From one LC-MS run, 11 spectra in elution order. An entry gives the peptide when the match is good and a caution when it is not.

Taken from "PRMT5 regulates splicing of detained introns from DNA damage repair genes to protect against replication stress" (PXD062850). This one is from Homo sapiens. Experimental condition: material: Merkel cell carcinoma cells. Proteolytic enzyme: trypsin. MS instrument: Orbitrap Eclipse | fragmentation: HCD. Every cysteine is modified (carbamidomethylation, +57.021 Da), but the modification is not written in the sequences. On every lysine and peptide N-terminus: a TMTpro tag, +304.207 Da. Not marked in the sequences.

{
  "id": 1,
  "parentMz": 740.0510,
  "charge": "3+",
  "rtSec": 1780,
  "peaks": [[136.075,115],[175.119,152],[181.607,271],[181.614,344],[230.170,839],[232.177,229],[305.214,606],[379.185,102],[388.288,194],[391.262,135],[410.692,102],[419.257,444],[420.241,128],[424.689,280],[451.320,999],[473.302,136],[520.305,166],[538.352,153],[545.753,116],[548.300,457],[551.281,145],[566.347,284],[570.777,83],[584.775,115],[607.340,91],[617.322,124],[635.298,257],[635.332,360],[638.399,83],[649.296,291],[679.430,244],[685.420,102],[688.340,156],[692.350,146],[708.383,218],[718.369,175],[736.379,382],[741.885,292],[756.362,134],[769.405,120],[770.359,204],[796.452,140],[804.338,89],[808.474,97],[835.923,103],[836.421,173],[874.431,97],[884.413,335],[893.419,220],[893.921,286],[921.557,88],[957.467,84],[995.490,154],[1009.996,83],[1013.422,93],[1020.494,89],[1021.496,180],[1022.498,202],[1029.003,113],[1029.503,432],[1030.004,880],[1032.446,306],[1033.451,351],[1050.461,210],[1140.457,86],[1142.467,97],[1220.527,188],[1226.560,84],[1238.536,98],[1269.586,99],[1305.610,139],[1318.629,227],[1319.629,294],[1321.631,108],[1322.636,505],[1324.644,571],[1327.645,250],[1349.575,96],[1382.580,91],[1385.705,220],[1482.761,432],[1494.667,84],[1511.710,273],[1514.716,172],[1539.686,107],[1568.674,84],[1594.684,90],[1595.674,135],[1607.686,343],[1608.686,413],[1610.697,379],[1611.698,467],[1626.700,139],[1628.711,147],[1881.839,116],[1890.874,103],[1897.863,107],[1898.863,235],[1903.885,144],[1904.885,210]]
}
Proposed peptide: NESTPPSEELELDK with a sodium ion in place of a proton (+21.982 Da); the site is not settled
Probability correct: 0.90
Peaks accounted for: 451.320 -> y1, 566.347 -> y2, 679.430 -> y3, 808.474 -> y4, 921.557 -> y5, 1385.705 -> y9, 1482.761 -> y10, 741.885 -> y10^2+, 835.923 -> y12^2+, 419.257 -> b1, 548.300 -> b2, 635.332 -> b3, 736.379 -> b4, 617.322 -> b3-18, 718.369 -> b4-18, 391.262 -> a1, 520.305 -> a2, 607.340 -> a3, 708.383 -> a4, 305.214 -> intact tag, 836.421 -> y12^2+ 13C

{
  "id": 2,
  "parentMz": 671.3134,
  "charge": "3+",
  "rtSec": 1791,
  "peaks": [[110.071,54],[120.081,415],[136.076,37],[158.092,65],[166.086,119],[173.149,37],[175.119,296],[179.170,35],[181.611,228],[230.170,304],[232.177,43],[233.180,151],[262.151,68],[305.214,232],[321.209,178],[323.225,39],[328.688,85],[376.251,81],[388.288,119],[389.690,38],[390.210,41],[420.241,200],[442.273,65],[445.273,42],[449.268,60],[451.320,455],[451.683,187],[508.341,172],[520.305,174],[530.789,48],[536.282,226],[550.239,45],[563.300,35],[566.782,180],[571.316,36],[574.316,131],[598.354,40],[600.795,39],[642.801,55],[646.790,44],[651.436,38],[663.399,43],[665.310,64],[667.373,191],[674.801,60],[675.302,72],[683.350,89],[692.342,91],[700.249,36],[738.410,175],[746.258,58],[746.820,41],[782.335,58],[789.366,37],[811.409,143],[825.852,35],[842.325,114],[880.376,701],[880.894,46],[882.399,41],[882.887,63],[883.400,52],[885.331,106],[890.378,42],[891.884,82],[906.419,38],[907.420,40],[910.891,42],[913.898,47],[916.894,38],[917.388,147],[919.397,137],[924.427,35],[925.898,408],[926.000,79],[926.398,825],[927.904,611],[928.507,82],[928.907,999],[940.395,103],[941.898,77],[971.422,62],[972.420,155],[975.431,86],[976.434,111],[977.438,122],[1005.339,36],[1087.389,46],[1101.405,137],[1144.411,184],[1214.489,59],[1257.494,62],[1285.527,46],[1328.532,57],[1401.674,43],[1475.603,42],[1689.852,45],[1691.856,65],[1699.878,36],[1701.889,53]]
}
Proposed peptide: GSAFAIGSDGLCCQSR with a sodium ion in place of a proton (+21.982 Da); the site is not settled
Probability correct: 0.90
Peaks accounted for: 175.119 -> y1, 262.151 -> y2, 390.210 -> y3, 550.239 -> y4, 880.376 -> y7, 746.820 -> y13^2+, 782.335 -> y14^2+, 825.852 -> y15^2+, 449.268 -> b2, 520.305 -> b3, 667.373 -> b4, 738.410 -> b5, 158.092 -> y1-17, 1087.389 -> y9-17, 1144.411 -> y10-17, 1257.494 -> y11-17, 1328.532 -> y12-17, 1475.603 -> y13-17, 665.310 -> precursor-18^3+, 120.081 -> F immonium, 305.214 -> intact tag

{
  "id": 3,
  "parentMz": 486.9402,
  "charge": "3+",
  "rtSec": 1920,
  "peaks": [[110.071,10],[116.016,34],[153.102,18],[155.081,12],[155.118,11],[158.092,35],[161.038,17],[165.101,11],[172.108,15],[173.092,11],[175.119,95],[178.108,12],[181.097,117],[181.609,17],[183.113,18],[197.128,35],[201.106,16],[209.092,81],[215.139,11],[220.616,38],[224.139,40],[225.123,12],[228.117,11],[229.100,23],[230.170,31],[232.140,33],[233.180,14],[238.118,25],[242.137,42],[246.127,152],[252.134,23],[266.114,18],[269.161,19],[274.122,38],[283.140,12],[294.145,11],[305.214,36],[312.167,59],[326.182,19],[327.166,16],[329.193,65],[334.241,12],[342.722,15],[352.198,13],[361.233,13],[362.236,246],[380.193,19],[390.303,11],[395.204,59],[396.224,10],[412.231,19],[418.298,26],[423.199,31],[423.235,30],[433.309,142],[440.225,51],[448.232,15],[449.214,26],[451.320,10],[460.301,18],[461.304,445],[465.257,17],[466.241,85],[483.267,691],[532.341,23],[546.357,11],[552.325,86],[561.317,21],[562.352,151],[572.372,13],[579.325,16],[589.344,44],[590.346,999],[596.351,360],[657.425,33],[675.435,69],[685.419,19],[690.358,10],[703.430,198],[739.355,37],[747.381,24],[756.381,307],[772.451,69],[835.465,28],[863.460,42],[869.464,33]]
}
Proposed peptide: GVEICIAT[Dehydrated]PGR
Probability correct: 0.90
Peaks accounted for: 175.119 -> y1, 232.140 -> y2, 329.193 -> y3, 165.101 -> y3^2+, 412.231 -> y4, 483.267 -> y5, 242.137 -> y5^2+, 596.351 -> y6, 756.381 -> y7, 869.464 -> y8, 362.236 -> b1, 461.304 -> b2, 590.346 -> b3, 703.430 -> b4, 863.460 -> b5, 158.092 -> y1-17, 312.167 -> y3-17, 395.204 -> y4-17, 465.257 -> y5-18, 466.241 -> y5-17, 579.325 -> y6-17, 739.355 -> y7-17, 685.419 -> b4-18, 334.241 -> a1, 433.309 -> a2, 562.352 -> a3, 675.435 -> a4, 835.465 -> a5, 153.102 -> int. T[Dehydrated]P-28, 155.081 -> int. AT[Dehydrated], 181.097 -> int. T[Dehydrated]P, 238.118 -> int. T[Dehydrated]PG, 246.127 -> int. IC-28, 252.134 -> int. AT[Dehydrated]P, 274.122 -> int. IC, 305.214 -> intact tag

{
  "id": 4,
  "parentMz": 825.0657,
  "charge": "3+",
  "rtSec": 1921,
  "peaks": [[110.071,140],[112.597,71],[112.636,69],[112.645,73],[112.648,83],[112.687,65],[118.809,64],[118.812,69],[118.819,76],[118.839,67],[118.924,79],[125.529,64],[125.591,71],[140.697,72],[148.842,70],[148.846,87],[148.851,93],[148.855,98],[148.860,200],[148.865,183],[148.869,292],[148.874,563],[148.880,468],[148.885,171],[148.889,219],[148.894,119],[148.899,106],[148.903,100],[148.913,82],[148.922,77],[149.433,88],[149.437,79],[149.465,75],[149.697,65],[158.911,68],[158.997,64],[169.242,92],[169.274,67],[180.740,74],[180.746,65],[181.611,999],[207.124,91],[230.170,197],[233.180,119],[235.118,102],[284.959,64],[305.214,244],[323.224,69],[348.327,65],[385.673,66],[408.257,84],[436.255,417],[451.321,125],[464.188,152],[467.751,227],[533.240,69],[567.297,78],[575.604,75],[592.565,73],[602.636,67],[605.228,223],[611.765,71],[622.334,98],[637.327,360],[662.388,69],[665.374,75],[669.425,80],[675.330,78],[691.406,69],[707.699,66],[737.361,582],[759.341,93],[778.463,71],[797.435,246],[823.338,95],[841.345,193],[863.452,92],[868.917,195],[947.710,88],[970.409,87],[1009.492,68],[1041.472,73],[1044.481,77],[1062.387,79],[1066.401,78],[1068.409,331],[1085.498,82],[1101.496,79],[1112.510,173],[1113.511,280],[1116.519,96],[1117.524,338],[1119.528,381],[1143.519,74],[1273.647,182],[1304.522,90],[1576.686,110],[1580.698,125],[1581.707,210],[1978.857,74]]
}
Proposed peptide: MWDPHNDPNAQGDAFK and a sodium ion in place of a proton (+21.982 Da), position not fixed by the fragments
Probability correct: 0.90
Peaks accounted for: 451.321 -> y1, 669.425 -> y3, 863.452 -> y5, 1273.647 -> y9, 637.327 -> y9^2+, 868.917 -> y13^2+, 436.255 -> b1, 622.334 -> b2, 737.361 -> b3, 408.257 -> a1, 110.071 -> H immonium, 305.214 -> intact tag

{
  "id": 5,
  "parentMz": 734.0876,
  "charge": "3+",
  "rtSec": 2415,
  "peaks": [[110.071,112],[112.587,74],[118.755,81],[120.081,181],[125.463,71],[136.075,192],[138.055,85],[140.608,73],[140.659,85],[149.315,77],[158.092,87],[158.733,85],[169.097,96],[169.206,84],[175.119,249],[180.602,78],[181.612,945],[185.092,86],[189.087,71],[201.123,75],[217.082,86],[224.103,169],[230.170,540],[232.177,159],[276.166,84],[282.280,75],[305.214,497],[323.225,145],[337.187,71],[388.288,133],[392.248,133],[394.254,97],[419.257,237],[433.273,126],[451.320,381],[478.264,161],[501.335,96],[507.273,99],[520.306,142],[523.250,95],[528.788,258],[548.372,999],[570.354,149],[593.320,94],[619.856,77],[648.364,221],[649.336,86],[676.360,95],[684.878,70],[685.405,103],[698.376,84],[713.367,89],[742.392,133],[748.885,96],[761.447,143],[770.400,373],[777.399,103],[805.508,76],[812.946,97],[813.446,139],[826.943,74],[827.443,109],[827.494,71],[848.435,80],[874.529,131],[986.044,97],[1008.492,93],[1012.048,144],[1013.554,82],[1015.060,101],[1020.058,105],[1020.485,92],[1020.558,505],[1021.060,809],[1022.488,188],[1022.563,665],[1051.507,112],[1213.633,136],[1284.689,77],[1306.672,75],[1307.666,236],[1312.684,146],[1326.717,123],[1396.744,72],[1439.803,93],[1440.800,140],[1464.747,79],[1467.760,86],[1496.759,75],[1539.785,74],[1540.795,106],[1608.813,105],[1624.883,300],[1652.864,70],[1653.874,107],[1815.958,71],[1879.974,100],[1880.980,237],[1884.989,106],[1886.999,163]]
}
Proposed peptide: NTQIIIQEESGIPK + a sodium ion in place of a proton (+21.982 Da) (site open)
Probability correct: 0.90
Peaks accounted for: 451.320 -> y1, 548.372 -> y2, 805.508 -> y5, 1213.633 -> y8, 1326.717 -> y9, 1439.803 -> y10, 419.257 -> b1, 520.306 -> b2, 648.364 -> b3, 761.447 -> b4, 874.529 -> b5, 1539.785 -> b11, 1652.864 -> b12, 394.254 -> y5-18^2+, 1624.883 -> a12, 305.214 -> intact tag, 1440.800 -> y10 13C, 1540.795 -> b11 13C, 1653.874 -> b12 13C

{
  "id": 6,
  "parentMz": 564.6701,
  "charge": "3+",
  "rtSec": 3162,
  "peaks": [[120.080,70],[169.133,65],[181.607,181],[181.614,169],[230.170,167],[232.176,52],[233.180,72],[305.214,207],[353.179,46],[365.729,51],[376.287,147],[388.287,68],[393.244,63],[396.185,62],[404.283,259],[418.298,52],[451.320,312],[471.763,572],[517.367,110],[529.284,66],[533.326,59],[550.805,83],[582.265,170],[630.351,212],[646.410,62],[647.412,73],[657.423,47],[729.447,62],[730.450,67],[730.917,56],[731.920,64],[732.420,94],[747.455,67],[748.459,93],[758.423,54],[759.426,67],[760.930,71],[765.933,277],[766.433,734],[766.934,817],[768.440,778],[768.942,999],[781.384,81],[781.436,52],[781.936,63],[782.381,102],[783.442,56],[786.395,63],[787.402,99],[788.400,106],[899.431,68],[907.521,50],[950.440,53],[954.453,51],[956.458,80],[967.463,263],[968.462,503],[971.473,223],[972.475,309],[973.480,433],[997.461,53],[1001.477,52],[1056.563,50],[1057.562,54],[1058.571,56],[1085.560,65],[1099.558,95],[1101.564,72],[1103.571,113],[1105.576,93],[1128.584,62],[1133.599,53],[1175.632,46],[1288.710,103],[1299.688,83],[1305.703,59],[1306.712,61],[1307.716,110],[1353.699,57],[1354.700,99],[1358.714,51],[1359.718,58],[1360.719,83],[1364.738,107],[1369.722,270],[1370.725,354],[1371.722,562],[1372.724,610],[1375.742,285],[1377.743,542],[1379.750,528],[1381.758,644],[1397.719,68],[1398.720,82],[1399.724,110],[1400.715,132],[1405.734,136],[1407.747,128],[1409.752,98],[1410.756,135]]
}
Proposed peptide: no confident match

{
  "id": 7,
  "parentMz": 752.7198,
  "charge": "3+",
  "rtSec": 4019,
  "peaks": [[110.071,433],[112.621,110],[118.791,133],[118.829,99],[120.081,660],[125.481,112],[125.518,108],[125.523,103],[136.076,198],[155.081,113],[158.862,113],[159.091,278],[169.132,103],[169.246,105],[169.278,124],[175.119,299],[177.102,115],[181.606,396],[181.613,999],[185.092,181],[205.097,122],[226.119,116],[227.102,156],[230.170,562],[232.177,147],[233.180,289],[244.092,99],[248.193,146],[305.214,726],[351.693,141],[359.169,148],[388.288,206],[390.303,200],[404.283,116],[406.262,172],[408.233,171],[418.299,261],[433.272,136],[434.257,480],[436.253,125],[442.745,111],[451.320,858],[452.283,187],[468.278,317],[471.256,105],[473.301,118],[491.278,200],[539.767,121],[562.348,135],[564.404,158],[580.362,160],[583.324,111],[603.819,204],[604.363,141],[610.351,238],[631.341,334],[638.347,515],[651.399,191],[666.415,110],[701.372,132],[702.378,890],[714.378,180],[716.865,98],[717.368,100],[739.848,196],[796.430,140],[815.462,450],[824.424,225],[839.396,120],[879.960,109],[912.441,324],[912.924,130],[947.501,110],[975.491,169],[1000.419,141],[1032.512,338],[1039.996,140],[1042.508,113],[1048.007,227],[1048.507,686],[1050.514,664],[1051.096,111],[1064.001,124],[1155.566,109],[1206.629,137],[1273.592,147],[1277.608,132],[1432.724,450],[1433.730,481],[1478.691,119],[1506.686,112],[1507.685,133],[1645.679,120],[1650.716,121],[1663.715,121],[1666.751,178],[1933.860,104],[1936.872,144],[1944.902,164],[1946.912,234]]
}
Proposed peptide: EGFWPEAFSEVAEK with a sodium ion in place of a proton (+21.982 Da); the site is not settled
Probability correct: 0.90
Peaks accounted for: 451.320 -> y1, 580.362 -> y2, 651.399 -> y3, 1206.629 -> y8, 603.819 -> y8^2+, 1432.724 -> y10, 716.865 -> y10^2+, 434.257 -> b1, 491.278 -> b2, 638.347 -> b3, 824.424 -> b4, 1050.514 -> b6, 1506.686 -> b10, 562.348 -> y2-18, 1032.512 -> b6-18, 406.262 -> a1, 610.351 -> a3, 796.430 -> a4, 1478.691 -> a10, 120.081 -> F immonium, 159.091 -> W immonium, 305.214 -> intact tag, 717.368 -> y10^2+ 13C, 1433.730 -> y10 13C, 1507.685 -> b10 13C

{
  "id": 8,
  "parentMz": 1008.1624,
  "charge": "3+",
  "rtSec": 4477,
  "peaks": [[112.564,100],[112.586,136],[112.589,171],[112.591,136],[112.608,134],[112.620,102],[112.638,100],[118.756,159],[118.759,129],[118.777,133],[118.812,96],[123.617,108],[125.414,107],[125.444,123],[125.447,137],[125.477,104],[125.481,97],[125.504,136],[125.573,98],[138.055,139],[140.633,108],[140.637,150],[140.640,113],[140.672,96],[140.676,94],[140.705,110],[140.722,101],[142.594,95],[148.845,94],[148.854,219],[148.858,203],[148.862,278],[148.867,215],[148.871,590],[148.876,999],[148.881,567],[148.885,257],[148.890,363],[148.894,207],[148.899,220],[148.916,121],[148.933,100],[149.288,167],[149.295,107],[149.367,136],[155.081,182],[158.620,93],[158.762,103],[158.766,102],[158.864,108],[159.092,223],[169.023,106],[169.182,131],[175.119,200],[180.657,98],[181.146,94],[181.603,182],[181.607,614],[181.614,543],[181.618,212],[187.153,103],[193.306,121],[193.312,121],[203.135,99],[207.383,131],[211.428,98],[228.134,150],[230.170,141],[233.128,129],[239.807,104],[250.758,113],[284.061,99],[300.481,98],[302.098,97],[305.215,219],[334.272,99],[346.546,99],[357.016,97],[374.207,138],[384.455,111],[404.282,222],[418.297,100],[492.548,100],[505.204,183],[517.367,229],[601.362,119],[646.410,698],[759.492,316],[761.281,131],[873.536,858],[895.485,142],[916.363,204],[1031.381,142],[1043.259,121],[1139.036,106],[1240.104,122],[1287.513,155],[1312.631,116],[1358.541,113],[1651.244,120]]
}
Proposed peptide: VIEINPYLLGTM[Oxidation]AGGAADCSFW[Dioxidation]ER
Probability correct: 0.40
Peaks accounted for: 175.119 -> y1, 916.363 -> y6, 1031.381 -> y7, 1287.513 -> y11, 1358.541 -> y12, 404.282 -> b1, 517.367 -> b2, 646.410 -> b3, 759.492 -> b4, 873.536 -> b5, 505.204 -> y3-17, 159.092 -> W immonium, 305.215 -> intact tag

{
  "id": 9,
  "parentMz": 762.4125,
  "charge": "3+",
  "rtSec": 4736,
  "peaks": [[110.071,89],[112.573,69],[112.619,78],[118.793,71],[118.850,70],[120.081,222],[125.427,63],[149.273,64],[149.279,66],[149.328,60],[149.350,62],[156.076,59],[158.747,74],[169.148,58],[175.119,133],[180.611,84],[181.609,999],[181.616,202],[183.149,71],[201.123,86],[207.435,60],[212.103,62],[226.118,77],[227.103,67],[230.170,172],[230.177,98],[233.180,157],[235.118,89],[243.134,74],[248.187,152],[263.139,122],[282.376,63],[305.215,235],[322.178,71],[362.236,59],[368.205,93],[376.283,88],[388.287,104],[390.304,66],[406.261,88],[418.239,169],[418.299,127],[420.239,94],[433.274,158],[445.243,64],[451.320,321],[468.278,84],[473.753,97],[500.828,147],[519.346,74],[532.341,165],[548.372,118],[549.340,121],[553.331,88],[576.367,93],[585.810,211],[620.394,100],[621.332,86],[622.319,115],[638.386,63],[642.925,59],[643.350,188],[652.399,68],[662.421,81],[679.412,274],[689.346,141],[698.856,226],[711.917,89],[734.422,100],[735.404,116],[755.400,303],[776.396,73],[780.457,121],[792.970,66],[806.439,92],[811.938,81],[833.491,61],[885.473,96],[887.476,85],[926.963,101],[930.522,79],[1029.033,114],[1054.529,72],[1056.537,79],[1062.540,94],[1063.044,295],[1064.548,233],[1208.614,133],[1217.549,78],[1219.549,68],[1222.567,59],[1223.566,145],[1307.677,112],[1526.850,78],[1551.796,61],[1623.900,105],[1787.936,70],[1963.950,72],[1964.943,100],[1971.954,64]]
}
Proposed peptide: GAMGIMLVYDITNEK with a sodium ion in place of a proton (+21.982 Da); the site is not settled
Probability correct: 0.40
Peaks accounted for: 451.320 -> y1, 930.522 -> y5, 1208.614 -> y7, 1307.677 -> y8, 1551.796 -> y10, 776.396 -> y10^2+, 926.963 -> y13^2+, 362.236 -> b1, 433.274 -> b2, 621.332 -> b4, 734.422 -> b5, 305.215 -> intact tag

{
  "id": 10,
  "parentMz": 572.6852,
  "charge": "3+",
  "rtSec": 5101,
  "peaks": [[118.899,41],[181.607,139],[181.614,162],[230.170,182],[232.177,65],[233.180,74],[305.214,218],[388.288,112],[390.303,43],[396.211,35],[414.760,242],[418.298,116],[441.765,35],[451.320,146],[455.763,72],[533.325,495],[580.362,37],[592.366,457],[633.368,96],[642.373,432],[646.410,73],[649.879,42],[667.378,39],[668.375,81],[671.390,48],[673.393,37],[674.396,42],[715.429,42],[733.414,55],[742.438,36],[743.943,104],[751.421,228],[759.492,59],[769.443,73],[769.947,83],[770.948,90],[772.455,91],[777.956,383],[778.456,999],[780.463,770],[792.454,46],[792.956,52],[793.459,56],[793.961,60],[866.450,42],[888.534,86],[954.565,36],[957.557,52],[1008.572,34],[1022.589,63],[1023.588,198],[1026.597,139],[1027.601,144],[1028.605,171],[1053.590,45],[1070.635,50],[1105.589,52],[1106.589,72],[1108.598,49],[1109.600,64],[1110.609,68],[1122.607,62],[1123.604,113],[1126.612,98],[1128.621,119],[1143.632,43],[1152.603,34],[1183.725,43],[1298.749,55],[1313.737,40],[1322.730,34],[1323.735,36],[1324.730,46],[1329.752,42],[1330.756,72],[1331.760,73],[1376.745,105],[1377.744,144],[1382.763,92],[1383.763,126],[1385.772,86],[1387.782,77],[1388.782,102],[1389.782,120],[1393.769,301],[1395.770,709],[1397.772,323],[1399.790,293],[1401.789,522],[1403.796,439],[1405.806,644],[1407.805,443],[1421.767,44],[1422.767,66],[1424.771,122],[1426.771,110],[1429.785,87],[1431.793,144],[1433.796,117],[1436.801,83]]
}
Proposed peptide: LDILELLEK, carrying a sodium ion in place of a proton (+21.982 Da) at an undetermined site
Probability correct: 0.40
Peaks accounted for: 451.320 -> y1, 715.429 -> y3, 414.760 -> y4^2+, 957.557 -> y5, 1070.635 -> y6, 1183.725 -> y7, 592.366 -> y7^2+, 1298.749 -> y8, 649.879 -> y8^2+, 418.298 -> b1, 533.325 -> b2, 646.410 -> b3, 759.492 -> b4, 888.534 -> b5, 390.303 -> a1, 305.214 -> intact tag

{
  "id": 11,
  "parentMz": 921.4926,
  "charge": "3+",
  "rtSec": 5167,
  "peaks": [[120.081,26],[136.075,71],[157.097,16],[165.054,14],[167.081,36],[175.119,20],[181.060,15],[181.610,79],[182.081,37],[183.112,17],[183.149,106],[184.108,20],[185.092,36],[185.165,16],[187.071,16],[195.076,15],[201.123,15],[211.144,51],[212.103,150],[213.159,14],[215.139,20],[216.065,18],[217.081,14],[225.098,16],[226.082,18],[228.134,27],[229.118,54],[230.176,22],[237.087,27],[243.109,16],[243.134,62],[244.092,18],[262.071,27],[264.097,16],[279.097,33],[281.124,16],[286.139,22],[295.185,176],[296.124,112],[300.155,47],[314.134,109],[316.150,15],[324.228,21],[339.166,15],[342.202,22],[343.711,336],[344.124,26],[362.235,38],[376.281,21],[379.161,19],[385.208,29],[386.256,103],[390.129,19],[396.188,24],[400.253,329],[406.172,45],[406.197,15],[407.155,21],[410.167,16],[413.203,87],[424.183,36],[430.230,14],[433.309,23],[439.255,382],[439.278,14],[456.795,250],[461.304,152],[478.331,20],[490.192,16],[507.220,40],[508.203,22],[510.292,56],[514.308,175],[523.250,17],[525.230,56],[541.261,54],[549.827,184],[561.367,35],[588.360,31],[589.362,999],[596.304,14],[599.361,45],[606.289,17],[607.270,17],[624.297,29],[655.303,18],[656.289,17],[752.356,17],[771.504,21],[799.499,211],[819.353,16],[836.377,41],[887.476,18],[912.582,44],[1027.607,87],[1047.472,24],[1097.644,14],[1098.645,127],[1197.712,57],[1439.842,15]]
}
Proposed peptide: GVQPLLDAVLEYLPNPSEVQNY
Probability correct: 0.99
Peaks accounted for: 182.081 -> y1, 296.124 -> y2, 424.183 -> y3, 523.250 -> y4, 836.377 -> y7, 1047.472 -> y9, 362.235 -> b1, 461.304 -> b2, 589.362 -> b3, 799.499 -> b5, 912.582 -> b6, 1027.607 -> b7, 1098.645 -> b8, 1197.712 -> b9, 1439.842 -> b11, 279.097 -> y2-17, 406.172 -> y3-18, 407.155 -> y3-17, 819.353 -> y7-17, 433.309 -> a2, 561.367 -> a3, 771.504 -> a5, 286.139 -> int. DAV, 300.155 -> int. LDA, 314.134 -> int. PSE, 316.150 -> int. SEV, 324.228 -> int. PLL, 342.202 -> int. LLD, 396.188 -> int. PNPS, 406.197 -> int. LEY, 413.203 -> int. PSEV, 439.255 -> int. PLLD, 510.292 -> int. PLLDA, 525.230 -> int. PNPSE, 541.261 -> int. PSEVQ, 624.297 -> int. PNPSEV, 655.303 -> int. PSEVQN, 136.075 -> Y immonium